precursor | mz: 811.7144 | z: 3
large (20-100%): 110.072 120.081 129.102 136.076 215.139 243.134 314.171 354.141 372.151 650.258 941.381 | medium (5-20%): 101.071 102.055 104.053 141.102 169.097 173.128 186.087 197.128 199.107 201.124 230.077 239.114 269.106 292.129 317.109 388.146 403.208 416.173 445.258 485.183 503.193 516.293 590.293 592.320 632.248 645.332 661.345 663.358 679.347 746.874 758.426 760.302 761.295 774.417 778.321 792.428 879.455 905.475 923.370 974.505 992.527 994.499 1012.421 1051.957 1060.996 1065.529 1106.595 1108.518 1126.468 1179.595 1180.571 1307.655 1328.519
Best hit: IEAPPHIFSISDNAYQFMHTD
Estimated confidence: confident, 99%
Other possibilities: none in contention
Modifications: none; Molecular formula: C110H157N27O34S; Share of listed intensity explained: 81%; Cleavages seen: 14 of 20; Precursor neutral mass: 2432.121 Da; Order not fixed by the main ion series: I1-E2, P4-H6, S11-D12, H19-D21
Peak labels: 101.07 imm Q; 102.06 imm E; 104.05 imm M; 110.07 imm H; 120.08 imm F; 136.08 imm Y; 141.10 int. AP-28; 169.10 int. AP; 173.13 int. SI-28; 186.09 int. NA; 201.12 int. SI; 215.14 a2; 230.08 int. DN; 239.11 int. HT; 243.13 b2; 269.11 int. MH; 292.13 int. YQ; 314.17 b3; 317.11 int. SDN; 354.14 y3-18; 372.15 y3; 388.15 int. SDNA; 403.21 int. APPH; 416.17 int. FMH; 445.26 int. PPHI; 485.18 y4-18; 503.19 y4; 592.32 int. PPHIF; 632.25 y5-18; 645.33 b6; 650.26 y5; 746.87 b14^2; 758.43 b7; 760.30 y6-18; 761.30 y6-17; 778.32 y6; 905.48 b8; 923.37 y7-18; 941.38 y7; 974.51 b9-18; 992.53 b9; 1012.42 y8; 1051.96 y18-17^2; 1126.47 y9; 1307.66 b12; 1328.52 y11

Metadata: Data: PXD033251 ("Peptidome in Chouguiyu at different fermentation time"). Organism(s): Siniperca chuatsi. The study profiles the peptidome of Chouguiyu, a traditional fermented mandarin fish, after 0, 4 and 8 days of fermentation, with three samples per time point. It aims to identify ACE inhibitory peptides, their precursor proteins, and the microbes whose proteases may form them. Conditions of this sample: material: fermented fish (Chouguiyu); treatment: spontaneous fermentation; time: 8 days fermentation; extract: peptide extract (0.01 M HCl, ethanol deproteinised). Enzyme field: none; sample not digested. The measurements used Q Exactive HF as the mass spectrometer and HCD for fragmentation.